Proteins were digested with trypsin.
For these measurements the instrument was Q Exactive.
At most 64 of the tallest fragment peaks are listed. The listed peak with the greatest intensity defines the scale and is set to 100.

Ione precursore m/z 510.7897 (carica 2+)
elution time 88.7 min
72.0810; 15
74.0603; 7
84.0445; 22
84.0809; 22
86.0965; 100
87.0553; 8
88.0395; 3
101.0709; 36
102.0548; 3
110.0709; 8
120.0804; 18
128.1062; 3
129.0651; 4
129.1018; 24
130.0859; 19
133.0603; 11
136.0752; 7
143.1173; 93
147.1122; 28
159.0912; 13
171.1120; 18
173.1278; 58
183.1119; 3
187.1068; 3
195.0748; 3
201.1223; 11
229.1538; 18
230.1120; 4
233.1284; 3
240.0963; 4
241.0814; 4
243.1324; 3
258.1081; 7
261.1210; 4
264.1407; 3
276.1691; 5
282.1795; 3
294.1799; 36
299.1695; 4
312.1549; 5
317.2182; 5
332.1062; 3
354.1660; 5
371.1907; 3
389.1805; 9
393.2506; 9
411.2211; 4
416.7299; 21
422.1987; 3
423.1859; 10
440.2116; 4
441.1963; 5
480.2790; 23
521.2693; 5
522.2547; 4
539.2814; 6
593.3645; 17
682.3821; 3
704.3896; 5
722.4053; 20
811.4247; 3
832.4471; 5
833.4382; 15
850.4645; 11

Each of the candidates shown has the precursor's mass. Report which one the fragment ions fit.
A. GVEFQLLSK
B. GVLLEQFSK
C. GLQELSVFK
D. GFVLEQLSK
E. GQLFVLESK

C, sequence GLQELSVFK. The matched b and y ions number 1 for A, 1 for B, 9 for C, 1 for D and 3 for E.

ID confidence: 99%
Fragment matches:
imm. V: 72.0810
imm. E-H2O: 84.0445
imm. K-NH3: 84.0809
imm. L/I: 86.0965
imm. Q: 101.0709
imm. E: 102.0548
imm. F: 120.0804
y1-H2O: 129.1018
y1-NH3: 130.0859
a2: 143.1173
y1: 147.1122
b2: 171.1120
int(LS-CO): 173.1278
int(LS-H2O): 183.1119
int(SV): 187.1068
int(LS): 201.1223
int(QE-CO): 230.1120
int(QE-H2O): 240.0963
int(EL): 243.1324
int(QE): 258.1081
y2-H2O: 276.1691
y2: 294.1799
b3: 299.1695
int(LQE): 371.1907
y3: 393.2506
y7-H2O++: 416.7299
y4: 480.2790
y5: 593.3645
y6-H2O: 704.3896
y6: 722.4053
y7-H2O: 832.4471
y7-NH3: 833.4382
y7: 850.4645